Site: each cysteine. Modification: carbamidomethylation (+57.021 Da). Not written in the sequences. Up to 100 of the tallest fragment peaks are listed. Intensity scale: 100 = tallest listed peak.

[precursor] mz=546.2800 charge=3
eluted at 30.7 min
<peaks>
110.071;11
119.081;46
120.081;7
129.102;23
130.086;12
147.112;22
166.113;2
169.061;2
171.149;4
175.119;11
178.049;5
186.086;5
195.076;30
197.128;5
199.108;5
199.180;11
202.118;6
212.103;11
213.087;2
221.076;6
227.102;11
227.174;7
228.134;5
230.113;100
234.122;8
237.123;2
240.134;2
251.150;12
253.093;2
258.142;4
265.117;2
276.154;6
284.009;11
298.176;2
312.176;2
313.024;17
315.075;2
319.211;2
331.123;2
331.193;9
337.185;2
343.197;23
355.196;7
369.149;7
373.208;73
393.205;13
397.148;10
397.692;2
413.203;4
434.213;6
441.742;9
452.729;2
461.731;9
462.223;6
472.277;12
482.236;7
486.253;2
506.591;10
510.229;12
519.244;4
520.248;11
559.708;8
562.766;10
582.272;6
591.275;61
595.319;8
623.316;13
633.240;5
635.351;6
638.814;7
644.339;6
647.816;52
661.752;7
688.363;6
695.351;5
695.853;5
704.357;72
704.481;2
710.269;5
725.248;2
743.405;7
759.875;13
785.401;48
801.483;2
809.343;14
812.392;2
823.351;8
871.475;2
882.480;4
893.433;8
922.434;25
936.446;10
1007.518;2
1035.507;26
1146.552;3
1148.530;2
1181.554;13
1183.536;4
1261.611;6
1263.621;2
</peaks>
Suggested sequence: TQLLGSDHPSEVPEK 90%
Elemental formula: C70H113N19O26
Error: +4.7 ppm
Intensity explained: 58%
Species: Homo sapiens
Annotation: {"y1": 147.112, "y2": 276.154, "y3": 373.208, "y4": 472.277, "y7": 785.401, "y7(2+)": 393.205, "y8(2+)": 461.731, "y9(2+)": 519.244, "y10(2+)": 562.766, "y11(2+)": 591.275, "y12(2+)": 647.816, "y13(2+)": 704.357, "b2": 230.113, "b3": 343.197, "y1-H2O": 129.102, "y1-NH3": 130.086, "y2-H2O": 258.142, "y3-H2O": 355.196, "y8-H2O(2+)": 452.729, "y11-H2O(2+)": 582.272, "y12-H2O(2+)": 638.814, "y13-H2O(2+)": 695.351, "y14-NH3(2+)": 759.875, "b2-H2O": 212.103, "b2-NH3": 213.087, "a2": 202.118, "VP internal": 197.128, "PE-CO internal": 199.108, "LL-CO internal": 199.180, "PE internal": 227.102, "LL internal": 227.174, "DH internal": 253.093, "GSDH internal": 397.148, "PSEV internal": 413.203, "immonium H": 110.071, "y13-H2O(2+) iso1": 695.853}

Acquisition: The specimen is from Homo sapiens. Fragmentation | HCD.